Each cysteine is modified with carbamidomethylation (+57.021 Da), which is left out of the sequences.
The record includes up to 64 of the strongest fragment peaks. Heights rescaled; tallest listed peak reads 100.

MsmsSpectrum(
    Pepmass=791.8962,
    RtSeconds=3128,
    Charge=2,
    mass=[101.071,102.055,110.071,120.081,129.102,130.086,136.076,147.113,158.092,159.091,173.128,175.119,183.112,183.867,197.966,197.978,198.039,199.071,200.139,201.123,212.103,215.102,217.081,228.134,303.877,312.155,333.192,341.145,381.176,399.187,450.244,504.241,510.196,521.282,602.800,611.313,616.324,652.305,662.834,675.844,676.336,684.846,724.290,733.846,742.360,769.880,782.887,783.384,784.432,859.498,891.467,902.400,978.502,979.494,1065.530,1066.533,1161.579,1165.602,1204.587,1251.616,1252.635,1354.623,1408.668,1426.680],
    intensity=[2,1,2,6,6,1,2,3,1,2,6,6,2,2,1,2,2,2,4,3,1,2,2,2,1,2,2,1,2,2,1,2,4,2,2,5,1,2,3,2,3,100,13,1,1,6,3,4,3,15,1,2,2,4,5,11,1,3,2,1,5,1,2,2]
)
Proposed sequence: VDFPQDQLTALTGR, carrying a sodium ion in place of a proton (+21.982 Da) at an undetermined site (uncertain)
Precursor neutral mass: 1581.778 Da
Peak labels:
- imm. Q, 101.071
- imm. F, 120.081
- y_1-NH3, 158.092
- y_1, 175.119
- b_2, 215.102
- y_3, 333.192
- internal FPQD[Cation:Na], 510.196
- y_11-NH3++, 602.800
- y_11++, 611.313
- y_12-H2O++, 675.844
- y_12-NH3++, 676.336
- y_12++, 684.846
- b_6, 724.290
- y_13-NH3++, 733.846
- y_13++, 742.360
- prec-H2O++, 782.887
- prec-NH3++, 783.384
- y_8, 859.498
- y_9-H2O, 978.502
- y_11-NH3, 1204.587
- b_13, 1408.668

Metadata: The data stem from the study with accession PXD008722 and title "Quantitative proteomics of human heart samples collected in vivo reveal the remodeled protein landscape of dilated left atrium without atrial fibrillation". The analysed material came from Homo sapiens. Sample details: material: right atrium biopsy; clinical group: mitral valve regurgitation; fraction: 10. Digestion of the proteins employed trypsin. The spectra come from Q Exactive, and fragmentation was by HCD.